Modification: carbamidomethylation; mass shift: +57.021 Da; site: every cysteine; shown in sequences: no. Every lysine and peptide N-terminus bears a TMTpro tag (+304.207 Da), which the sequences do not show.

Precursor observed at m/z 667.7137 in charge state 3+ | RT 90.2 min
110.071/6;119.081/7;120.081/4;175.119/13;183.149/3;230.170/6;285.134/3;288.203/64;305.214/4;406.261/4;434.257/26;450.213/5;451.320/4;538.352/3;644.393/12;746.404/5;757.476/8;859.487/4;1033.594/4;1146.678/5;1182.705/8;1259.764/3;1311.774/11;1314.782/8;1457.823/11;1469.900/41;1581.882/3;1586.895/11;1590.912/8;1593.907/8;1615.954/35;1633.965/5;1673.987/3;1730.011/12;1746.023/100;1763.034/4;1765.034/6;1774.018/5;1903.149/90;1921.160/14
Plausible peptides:
- EPLIIS[Phospho]KEDIR	low, 50%
- EPLILS[Phospho]KEDIR	low, 50%
Measured neutral mass: 2000.119 Da
Matched peaks (top candidate): 175.119 [y1] | 288.203 [y2] | 305.214 [cleaved tag] | 406.261 [a1] | 434.257 [b1] | 644.393 [b3] | 757.476 [b4] | 1033.594 [y6-H3PO4] | 1146.678 [y7-H3PO4] | 1259.764 [y8-H3PO4] | 1469.900 [y10-H3PO4] | 1581.882 [b8-NH3] | 1615.954 [b9-H3PO4]

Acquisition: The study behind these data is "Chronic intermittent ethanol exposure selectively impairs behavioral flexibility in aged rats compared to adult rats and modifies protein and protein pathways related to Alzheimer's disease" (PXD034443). The sample was taken from Rattus norvegicus. Experimental condition: material: hippocampus; time: young adult (8 weeks old at start); extract: phosphopeptide enrichment; tmt mix: ethanol gavage and water gavage rats; fraction: 3. Digestion enzyme: trypsin. Recorded on Q Exactive HF.